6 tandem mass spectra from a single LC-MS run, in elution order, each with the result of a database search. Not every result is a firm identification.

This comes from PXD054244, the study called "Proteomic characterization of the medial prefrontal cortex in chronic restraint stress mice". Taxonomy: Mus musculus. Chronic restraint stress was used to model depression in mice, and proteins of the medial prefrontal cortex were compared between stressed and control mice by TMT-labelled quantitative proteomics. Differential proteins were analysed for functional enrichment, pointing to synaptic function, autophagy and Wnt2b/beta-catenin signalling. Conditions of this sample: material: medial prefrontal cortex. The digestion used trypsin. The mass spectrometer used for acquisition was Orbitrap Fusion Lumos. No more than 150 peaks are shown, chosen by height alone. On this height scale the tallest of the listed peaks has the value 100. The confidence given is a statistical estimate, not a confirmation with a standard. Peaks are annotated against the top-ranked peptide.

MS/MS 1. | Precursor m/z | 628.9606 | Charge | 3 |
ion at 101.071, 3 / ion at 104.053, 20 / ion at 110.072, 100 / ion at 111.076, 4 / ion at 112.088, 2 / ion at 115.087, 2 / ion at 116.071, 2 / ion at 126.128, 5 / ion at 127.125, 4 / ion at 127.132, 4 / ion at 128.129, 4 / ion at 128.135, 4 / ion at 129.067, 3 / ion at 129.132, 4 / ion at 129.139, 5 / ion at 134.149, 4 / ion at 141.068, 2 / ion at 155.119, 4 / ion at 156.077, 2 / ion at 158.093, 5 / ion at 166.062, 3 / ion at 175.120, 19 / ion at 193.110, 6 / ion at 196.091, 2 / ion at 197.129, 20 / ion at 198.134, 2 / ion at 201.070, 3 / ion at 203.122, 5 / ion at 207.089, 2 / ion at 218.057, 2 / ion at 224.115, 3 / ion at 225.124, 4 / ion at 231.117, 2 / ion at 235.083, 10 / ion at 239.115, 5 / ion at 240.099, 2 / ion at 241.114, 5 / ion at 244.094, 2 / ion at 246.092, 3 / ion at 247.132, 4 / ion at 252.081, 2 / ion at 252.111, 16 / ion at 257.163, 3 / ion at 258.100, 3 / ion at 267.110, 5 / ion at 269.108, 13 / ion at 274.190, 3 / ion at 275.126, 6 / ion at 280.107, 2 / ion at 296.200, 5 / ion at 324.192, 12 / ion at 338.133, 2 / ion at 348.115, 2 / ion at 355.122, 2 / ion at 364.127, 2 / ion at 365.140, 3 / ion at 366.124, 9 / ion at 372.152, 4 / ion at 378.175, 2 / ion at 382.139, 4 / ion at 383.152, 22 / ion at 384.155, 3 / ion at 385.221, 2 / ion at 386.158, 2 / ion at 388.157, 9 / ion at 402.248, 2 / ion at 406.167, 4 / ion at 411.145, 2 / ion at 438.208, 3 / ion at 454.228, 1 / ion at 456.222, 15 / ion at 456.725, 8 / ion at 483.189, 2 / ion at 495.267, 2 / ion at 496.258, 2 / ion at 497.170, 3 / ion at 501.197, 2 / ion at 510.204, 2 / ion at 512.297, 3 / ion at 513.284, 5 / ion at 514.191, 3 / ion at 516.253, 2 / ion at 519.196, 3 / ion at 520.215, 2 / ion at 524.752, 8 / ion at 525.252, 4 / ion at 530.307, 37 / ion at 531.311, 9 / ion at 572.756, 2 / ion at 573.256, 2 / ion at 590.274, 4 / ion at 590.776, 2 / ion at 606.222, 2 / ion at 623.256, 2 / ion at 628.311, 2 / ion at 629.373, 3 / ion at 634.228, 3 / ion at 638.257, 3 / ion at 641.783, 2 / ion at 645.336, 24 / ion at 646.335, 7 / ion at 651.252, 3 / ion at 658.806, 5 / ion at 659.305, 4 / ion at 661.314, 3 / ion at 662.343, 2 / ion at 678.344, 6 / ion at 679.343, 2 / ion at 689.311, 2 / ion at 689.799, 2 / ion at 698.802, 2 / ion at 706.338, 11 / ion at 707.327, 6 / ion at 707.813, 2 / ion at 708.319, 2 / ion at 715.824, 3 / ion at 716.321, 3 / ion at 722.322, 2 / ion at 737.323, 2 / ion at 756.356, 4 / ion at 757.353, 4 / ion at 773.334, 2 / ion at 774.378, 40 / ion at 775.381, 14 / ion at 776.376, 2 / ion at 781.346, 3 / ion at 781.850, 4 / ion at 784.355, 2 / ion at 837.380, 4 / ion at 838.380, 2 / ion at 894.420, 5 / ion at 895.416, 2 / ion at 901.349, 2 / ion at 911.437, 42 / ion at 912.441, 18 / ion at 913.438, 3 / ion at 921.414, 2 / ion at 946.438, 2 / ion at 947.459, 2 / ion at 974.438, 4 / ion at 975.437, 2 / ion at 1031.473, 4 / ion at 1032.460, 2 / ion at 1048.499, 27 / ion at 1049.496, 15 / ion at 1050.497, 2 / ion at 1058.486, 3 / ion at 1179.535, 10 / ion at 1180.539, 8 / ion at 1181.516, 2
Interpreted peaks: 175.120 [y1 +R], 274.190 [y2 +V], 402.248 [y3 +Q], 530.307 [y4 +Q], 645.336 [y5 +D], 774.378 [y6 +E], 911.437 [y7 +H], 456.222 [y7(2+)], 1048.499 [y8 +H], 524.752 [y8(2+)], 1179.535 [y9 +M], 590.274 [y9(2+)], 658.806 [y10(2+) +H], 715.824 [y11(2+) +N], 781.346 [y12(2+) +M], 225.124 [b2 +Q[Ammonia-loss]L], 324.192 [b3 +V], 706.338 [b6 +MNH], 837.380 [b7 +M], 974.438 [b8 +H], 158.093 [y1-17], 257.163 [y2-17], 385.221 [y3-17], 512.297 [y4-18], 513.284 [y4-17], 1031.473 [y8-17], 438.208 [b4-17], 689.311 [b6-17], 197.129 [a2], 296.200 [a3], 678.344 [a6], 946.438 [a8], 203.122 [VM-28 internal], 224.115 [NH-28 internal], 231.117 [VM internal], 239.115 [HE-28 internal], 241.114 [HM-28 internal], 244.094 [DQ internal], 246.092 [MN internal], 247.132 [HH-28 internal], 252.111 [NH internal], 267.110 [HE internal], 269.108 [HM internal], 275.126 [HH internal], 364.127 [HED-18 internal], 372.152 [DQQ internal], 382.139 [HED internal], 383.152 [MNH internal], 406.167 [HMH internal], 501.197 [EDQQ internal], 514.191 [MNHM internal], 519.196 [HHED internal], 520.215 [NHMH internal], 101.071 [imm Q], 104.053 [imm M], 110.072 [imm H], 112.088 [imm R-17], 111.076 [imm H iso1], 198.134 [a2 iso1], 384.155 [MNH internal iso1], 456.725 [y7(2+) iso1], 525.252 [y8(2+) iso1], 531.311 [y4 iso1], 590.776 [y9(2+) iso1], 646.335 [y5 iso1], 659.305 [y10(2+) iso1], 679.343 [a6 iso1], 716.321 [y11(2+) iso1], 775.381 [y6 iso1], 781.850 [y12(2+) iso1], 838.380 [b7 iso1], 912.441 [y7 iso1], 913.438 [y7 iso2], 975.437 [b8 iso1], 1049.496 [y8 iso1], 1050.497 [y8 iso2], 1180.539 [y9 iso1]
Leading candidate: Q[Ammonia-loss]LVMNHMHHEDQQVR
Certainty: 65%
Not ruled out: something else (35%)

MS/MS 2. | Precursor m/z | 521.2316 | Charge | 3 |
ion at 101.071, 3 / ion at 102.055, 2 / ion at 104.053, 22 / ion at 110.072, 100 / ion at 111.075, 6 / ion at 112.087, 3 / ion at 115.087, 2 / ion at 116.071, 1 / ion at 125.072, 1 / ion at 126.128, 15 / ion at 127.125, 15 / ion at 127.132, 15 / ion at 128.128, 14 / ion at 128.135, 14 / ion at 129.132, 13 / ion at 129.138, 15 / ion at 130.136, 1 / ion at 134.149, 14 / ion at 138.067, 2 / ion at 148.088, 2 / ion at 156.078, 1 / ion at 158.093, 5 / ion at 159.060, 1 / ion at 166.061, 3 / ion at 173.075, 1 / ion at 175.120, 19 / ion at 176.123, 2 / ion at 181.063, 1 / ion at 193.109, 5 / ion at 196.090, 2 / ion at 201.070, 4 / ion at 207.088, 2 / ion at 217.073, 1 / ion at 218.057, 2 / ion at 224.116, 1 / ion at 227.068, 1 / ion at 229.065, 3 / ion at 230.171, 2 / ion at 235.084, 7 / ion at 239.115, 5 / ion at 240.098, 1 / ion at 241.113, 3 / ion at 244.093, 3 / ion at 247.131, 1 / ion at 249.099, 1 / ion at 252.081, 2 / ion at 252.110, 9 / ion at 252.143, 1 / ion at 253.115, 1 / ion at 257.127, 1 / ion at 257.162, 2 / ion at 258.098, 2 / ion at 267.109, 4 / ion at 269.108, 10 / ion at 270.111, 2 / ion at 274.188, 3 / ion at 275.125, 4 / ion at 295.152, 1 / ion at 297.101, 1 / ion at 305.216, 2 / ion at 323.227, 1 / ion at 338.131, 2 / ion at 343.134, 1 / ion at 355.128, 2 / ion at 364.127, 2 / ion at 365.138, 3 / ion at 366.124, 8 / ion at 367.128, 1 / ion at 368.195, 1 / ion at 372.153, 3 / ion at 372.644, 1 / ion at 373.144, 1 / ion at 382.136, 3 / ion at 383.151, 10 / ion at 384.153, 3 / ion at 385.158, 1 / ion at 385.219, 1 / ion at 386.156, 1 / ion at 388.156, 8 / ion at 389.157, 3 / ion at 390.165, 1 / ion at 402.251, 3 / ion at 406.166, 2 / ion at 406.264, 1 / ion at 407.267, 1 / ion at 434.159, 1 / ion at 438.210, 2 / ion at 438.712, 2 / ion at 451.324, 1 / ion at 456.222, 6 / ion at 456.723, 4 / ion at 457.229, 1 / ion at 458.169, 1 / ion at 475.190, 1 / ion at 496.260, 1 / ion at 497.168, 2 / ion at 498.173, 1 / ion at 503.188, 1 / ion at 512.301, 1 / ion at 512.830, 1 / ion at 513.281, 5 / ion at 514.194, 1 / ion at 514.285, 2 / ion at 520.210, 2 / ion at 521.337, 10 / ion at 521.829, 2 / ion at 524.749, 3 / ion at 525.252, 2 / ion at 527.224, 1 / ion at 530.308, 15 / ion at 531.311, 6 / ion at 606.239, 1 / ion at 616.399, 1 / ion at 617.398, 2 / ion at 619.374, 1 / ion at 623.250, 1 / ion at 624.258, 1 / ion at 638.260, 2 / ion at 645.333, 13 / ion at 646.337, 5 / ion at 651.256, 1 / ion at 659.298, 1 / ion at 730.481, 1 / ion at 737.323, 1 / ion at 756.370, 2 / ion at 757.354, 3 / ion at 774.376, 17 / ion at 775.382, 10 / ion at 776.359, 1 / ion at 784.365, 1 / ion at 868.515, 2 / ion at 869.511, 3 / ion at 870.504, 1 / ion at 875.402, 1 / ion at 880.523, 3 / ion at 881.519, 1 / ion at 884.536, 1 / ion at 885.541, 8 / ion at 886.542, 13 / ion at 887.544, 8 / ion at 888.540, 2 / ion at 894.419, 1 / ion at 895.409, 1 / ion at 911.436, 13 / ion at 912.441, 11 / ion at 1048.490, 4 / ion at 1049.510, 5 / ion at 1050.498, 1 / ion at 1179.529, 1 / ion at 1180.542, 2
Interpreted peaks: 175.120 [y1 +R], 274.188 [y2 +V], 402.251 [y3 +Q], 530.308 [y4 +Q], 645.333 [y5 +D], 774.376 [y6 +E], 911.436 [y7 +H], 456.222 [y7(2+)], 1048.490 [y8 +H], 524.749 [y8(2+)], 1179.529 [y9 +M], 383.151 [b3 +MNH], 514.194 [b4 +M], 651.256 [b5 +H], 158.093 [y1-17], 257.162 [y2-17], 385.219 [y3-17], 513.281 [y4-17], 756.370 [y6-18], 757.354 [y6-17], 229.065 [b2-17], 365.138 [b3-18], 366.124 [b3-17], 497.168 [b4-17], 224.116 [NH-28 internal], 239.115 [HE-28 internal], 241.113 [HM-28 internal], 244.093 [DQ internal], 247.131 [HH-28 internal], 249.099 [HE-18 internal], 252.110 [NH internal], 257.127 [QQ internal], 267.109 [HE internal], 269.108 [HM internal], 275.125 [HH internal], 364.127 [HED-18 internal], 372.153 [DQQ internal], 382.136 [HED internal], 406.166 [HMH internal], 520.210 [NHMH internal], 101.071 [imm Q], 102.055 [imm E], 104.053 [imm M], 110.072 [imm H], 112.087 [imm R-17], 111.075 [imm H iso1], 176.123 [y1 iso1], 253.115 [NH internal iso1], 270.111 [HM internal iso1], 367.128 [b3-17 iso1], 384.153 [b3 iso1], 385.158 [b3 iso2], 456.723 [y7(2+) iso1], 457.229 [y7(2+) iso2], 498.173 [b4-17 iso1], 514.285 [y4-17 iso1], 525.252 [y8(2+) iso1], 531.311 [y4 iso1], 646.337 [y5 iso1], 775.382 [y6 iso1], 912.441 [y7 iso1]
Leading candidate: MNHMHHEDQQVR
Certainty: 99%
Mods: none
Calculated mass: 1560.6674 Da
Explained intensity: 57%
Bonds covered: 9 of 11

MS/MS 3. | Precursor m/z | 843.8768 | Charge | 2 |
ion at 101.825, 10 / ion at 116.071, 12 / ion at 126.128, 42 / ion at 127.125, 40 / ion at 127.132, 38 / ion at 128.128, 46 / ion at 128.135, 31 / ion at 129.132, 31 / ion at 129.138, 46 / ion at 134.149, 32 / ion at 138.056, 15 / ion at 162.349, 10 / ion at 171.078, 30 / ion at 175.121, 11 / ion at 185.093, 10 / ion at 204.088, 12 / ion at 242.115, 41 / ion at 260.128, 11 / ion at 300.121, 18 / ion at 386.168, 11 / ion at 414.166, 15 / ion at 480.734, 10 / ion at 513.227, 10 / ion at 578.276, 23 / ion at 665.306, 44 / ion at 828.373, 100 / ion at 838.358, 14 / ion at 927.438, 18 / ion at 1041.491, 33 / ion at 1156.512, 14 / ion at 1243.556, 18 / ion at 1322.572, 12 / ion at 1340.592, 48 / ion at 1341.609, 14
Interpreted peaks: 175.121 [y1 +R], 578.276 [y6], 665.306 [y7 +S], 828.373 [y8 +Y], 927.438 [y9 +V], 1041.491 [y10 +N], 1156.512 [y11 +N[Deamidated]], 1243.556 [y12 +S], 1340.592 [y13 +P], 260.128 [b3 +STA], 1322.572 [y13-18], 171.078 [b2-18], 242.115 [b3-18], 513.227 [b6-18], 185.093 [SP internal], 300.121 [PSN[Deamidated] internal], 414.166 [PSN[Deamidated]N internal]
Leading candidate: STASPSN[Deamidated]NVYSGGSMAR
Certainty: 95%
Mods: deamidation on N7
Calculated mass: 1685.7315 Da
Explained intensity: 53%
Bonds covered: 10 of 16

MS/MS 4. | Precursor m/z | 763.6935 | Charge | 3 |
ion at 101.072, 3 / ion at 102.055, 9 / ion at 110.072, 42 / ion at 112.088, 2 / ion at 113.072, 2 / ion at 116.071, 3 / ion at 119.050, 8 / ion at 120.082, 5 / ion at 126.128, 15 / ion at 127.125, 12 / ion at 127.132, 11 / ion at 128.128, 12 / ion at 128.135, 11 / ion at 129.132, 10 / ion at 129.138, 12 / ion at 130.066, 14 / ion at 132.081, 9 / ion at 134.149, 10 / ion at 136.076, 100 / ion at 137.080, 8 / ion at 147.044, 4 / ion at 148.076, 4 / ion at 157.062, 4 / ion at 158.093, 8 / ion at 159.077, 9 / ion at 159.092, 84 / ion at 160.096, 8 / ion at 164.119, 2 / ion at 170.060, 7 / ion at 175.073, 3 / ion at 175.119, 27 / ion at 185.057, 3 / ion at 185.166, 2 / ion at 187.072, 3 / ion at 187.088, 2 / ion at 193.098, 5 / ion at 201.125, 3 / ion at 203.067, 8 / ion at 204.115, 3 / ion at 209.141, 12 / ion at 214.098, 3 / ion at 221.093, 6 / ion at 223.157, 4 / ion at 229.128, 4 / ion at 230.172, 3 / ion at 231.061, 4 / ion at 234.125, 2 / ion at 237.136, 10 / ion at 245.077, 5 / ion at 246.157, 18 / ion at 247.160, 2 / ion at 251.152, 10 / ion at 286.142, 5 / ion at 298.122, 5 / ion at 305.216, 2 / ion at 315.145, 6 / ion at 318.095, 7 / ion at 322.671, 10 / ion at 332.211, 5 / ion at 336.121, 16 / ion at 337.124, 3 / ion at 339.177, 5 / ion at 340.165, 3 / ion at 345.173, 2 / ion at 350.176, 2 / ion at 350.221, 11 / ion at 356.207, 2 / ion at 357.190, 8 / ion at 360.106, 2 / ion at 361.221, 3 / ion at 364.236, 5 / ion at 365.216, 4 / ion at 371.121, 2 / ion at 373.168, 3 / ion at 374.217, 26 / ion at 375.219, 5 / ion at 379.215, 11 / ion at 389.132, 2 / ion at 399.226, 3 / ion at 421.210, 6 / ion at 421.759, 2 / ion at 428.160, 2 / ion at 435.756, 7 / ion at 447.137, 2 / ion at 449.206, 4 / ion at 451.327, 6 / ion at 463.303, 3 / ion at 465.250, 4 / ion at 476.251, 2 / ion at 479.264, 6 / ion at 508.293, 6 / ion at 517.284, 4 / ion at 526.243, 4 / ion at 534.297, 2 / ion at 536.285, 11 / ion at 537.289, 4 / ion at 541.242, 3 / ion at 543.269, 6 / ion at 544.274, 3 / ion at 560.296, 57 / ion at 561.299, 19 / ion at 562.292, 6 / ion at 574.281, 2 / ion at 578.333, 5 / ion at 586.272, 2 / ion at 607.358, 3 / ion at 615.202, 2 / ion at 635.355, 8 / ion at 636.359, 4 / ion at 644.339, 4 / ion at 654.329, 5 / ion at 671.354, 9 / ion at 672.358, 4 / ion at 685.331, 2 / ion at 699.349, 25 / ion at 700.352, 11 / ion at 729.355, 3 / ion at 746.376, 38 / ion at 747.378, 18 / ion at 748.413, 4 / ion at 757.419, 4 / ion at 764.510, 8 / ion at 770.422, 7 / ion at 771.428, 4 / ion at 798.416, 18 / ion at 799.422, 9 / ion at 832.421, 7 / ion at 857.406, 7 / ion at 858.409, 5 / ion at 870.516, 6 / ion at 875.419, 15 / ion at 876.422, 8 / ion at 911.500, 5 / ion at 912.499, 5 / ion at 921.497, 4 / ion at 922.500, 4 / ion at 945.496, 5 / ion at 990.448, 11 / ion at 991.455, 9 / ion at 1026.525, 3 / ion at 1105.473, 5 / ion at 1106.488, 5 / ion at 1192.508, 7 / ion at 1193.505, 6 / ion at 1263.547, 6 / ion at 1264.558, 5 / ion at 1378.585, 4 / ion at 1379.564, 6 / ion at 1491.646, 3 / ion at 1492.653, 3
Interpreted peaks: 175.119 [y1 +R], 246.157 [y2 +A], 374.217 [y3 +Q], 560.296 [y4 +W], 746.376 [y5 +W], 875.419 [y6 +E], 990.448 [y7 +D], 1105.473 [y8 +D], 1192.508 [y9 +S], 1263.547 [y10 +A], 1491.646 [y12 +IN[Deamidated]], 221.093 [b2 +YG], 336.121 [b3 +D], 449.206 [b4 +I], 562.292 [b5 +L], 699.349 [b6 +H], 350.176 [b6(2+)], 798.416 [b7 +V], 911.500 [b8 +I], 1026.525 [b9 +N[Deamidated]], 158.093 [y1-17], 229.128 [y2-17], 356.207 [y3-18], 357.190 [y3-17], 543.269 [y4-17], 729.355 [y5-17], 857.406 [y6-18], 193.098 [a2], 421.210 [a4], 534.297 [a5], 671.354 [a6], 770.422 [a7], 159.077 [AS internal], 175.073 [SD-28 internal], 185.057 [SD-18 internal], 187.072 [N[Deamidated]A internal], 203.067 [SD internal], 209.141 [HV-28 internal], 223.157 [LH-28 internal], 231.061 [DD internal], 237.136 [HV internal], 245.077 [DE internal], 251.152 [LH internal], 286.142 [GDI internal], 315.145 [WQ internal], 318.095 [SDD internal], 345.173 [WW-28 internal], 350.221 [LHV internal], 360.106 [DDE internal], 364.236 [ILH internal], 373.168 [WW internal], 389.132 [N[Deamidated]ASD internal], 399.226 [GDIL internal], 447.137 [SDDE internal], 463.303 [ILHV internal], 465.250 [HVIN[Deamidated] internal], 479.264 [DILH internal], 101.072 [imm Q], 102.055 [imm E], 110.072 [imm H], 112.088 [imm R-17], 136.076 [imm Y], 159.092 [imm W], 137.080 [imm Y iso1], 160.096 [imm W iso1], 247.160 [y2 iso1], 337.124 [b3 iso1], 375.219 [y3 iso1], 544.274 [y4-17 iso1], 561.299 [y4 iso1], 672.358 [a6 iso1], 700.352 [b6 iso1], 747.378 [y5 iso1], 771.428 [a7 iso1], 799.422 [b7 iso1], 858.409 [y6-18 iso1], 876.422 [y6 iso1], 912.499 [b8 iso1], 991.455 [y7 iso1], 1193.505 [y9 iso1], 1264.558 [y10 iso1], 1492.653 [y12 iso1]
Leading candidate: YGDILHVIN[Deamidated]ASDDEWWQAR
Certainty: 99%
Mods: deamidation on N9
Calculated mass: 2288.0498 Da
Explained intensity: 70%
Bonds covered: 17 of 18

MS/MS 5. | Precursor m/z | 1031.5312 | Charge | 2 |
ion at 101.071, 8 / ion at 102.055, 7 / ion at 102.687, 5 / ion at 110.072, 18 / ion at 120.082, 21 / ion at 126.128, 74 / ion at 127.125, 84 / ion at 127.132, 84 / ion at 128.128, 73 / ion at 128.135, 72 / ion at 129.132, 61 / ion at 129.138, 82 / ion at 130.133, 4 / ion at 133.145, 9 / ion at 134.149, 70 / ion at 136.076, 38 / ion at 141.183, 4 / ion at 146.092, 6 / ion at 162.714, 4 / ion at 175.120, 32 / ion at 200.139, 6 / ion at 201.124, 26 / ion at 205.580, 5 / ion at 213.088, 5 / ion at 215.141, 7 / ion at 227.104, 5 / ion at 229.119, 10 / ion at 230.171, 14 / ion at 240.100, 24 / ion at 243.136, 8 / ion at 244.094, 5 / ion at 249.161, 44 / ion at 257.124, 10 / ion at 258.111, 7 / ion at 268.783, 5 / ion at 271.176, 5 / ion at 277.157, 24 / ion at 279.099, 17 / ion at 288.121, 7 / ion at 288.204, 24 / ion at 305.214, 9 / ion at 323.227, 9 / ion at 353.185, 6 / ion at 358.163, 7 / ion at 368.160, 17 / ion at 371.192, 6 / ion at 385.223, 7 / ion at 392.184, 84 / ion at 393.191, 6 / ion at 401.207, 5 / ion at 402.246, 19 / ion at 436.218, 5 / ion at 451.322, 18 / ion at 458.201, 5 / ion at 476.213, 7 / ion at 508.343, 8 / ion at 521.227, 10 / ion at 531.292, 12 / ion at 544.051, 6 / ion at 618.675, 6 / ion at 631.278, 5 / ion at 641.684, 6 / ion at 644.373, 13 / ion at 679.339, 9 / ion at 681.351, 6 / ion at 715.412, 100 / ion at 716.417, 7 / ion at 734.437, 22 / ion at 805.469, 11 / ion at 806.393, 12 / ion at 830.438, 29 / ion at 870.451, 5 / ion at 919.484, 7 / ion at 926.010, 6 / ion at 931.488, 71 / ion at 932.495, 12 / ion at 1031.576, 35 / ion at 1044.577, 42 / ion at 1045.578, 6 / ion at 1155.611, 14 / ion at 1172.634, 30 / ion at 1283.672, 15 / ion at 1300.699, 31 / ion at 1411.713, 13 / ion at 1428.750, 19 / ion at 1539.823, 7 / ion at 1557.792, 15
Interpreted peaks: 175.120 [y1 +R], 288.204 [y2 +I], 402.246 [y3 +N], 531.292 [y4 +E], 644.373 [y5 +L], 715.412 [y6 +A], 830.438 [y7 +D], 931.488 [y8 +T], 1044.577 [y9 +I], 1172.634 [y10 +Q], 1300.699 [y11 +Q], 1428.750 [y12 +Q], 1557.792 [y13 +E], 277.157 [b2 +LY], 392.184 [b3 +D], 271.176 [y2-17], 385.223 [y3-17], 1155.611 [y10-17], 1283.672 [y11-17], 1411.713 [y12-17], 249.161 [a2], 201.124 [DI-28 internal], 215.141 [IT internal], 229.119 [DI internal], 240.100 [EQ-18 internal], 243.136 [IE internal], 244.094 [EN internal], 257.124 [QQ internal], 258.111 [EQ internal], 279.099 [YD internal], 288.121 [TDA internal], 353.185 [IEQ-18 internal], 358.163 [DIE internal], 371.192 [IEQ internal], 401.207 [ITDA internal], 521.227 [YDIE internal], 101.071 [imm Q], 102.055 [imm E], 136.076 [imm Y], 393.191 [b3 iso1], 716.417 [y6 iso1], 932.495 [y8 iso1], 1045.578 [y9 iso1]
Leading candidate: LYDIEQQQITDALENIR
Certainty: 99%
Mods: none
Calculated mass: 2061.0378 Da
Explained intensity: 49%
Bonds covered: 15 of 16

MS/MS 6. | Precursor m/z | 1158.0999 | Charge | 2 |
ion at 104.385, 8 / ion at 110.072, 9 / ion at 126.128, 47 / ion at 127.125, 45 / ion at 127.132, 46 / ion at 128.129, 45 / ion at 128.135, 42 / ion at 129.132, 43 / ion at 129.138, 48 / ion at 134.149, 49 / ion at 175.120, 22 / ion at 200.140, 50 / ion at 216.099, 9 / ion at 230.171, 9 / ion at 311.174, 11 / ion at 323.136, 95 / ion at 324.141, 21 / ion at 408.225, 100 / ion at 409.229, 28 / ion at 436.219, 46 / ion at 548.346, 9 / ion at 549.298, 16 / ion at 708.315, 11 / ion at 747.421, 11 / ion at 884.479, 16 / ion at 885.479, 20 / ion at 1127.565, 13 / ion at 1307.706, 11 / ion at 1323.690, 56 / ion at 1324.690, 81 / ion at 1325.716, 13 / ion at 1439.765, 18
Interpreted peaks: 175.120 [y1 +R], 747.421 [y6], 884.479 [y7 +H], 1127.565 [y9 +NE], 1323.690 [y11 +PV], 323.136 [b3 +Q[Ammonia-loss]PN], 436.219 [b4 +I], 408.225 [a4], 311.174 [PVN internal], 708.315 [PVNEHM internal], 110.072 [imm H], 324.141 [b3 iso1], 409.229 [a4 iso1], 1324.690 [y11 iso1]
Leading candidate: Q[Ammonia-loss]PNIISQLDPVNEHMLNTIR
Certainty: 25%
Not ruled out: QPNIISQ[Ammonia-loss]LDPVNEHMLNTIR (5%); QPN[Ammonia-loss]IISQLDPVNEHMLNTIR (5%); something else (65%)
The peaks do not settle the modification site.